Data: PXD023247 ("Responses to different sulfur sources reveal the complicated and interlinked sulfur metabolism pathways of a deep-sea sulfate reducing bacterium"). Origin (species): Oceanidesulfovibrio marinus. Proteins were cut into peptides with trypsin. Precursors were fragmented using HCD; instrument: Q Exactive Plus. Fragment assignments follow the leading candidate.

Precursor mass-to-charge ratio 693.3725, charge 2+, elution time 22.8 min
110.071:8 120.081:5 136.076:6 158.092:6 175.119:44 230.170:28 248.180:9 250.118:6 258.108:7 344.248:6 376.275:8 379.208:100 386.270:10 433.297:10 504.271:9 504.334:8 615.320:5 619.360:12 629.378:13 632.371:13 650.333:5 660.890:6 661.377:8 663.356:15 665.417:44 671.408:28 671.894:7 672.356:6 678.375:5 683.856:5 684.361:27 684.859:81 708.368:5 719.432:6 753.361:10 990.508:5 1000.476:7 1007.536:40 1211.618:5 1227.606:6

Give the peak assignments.
| m/z | ion |
|---|---|
| 175.119 | y1 +R |
| 379.208 | y3 +GF |
| 708.368 | y6 +TLD |
| 1000.476 | y8 +YE |
| 386.270 | b1 +[+229.1629]-R |
| 678.375 | b3 +YE |
| 1007.536 | b6 +TLD |
| 504.271 | b6^2+ |
| 1211.618 | b8 +GF |
| 158.092 | y1-NH3 |
| 990.508 | b6-NH3 |
| 684.361 | parent-H2O^2+ |
| 684.859 | parent-NH3^2+ |
| 120.081 | imm F |
| 136.076 | imm Y |
| 230.170 | whole tag |

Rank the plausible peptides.
[+229.1629]-RYETLDGFR
Est. probability: 85%
Other candidates: something unlisted (prob. 15%)

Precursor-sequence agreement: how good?
Calculated m/z 693.3724 implies an error of +0.2 ppm.

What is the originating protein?
Outer membrane lipoprotein carrier protein LolA (E8L03_03775, A0ABX6NCY0), residues 46 to 54; number of other genes with the same peptide: 1.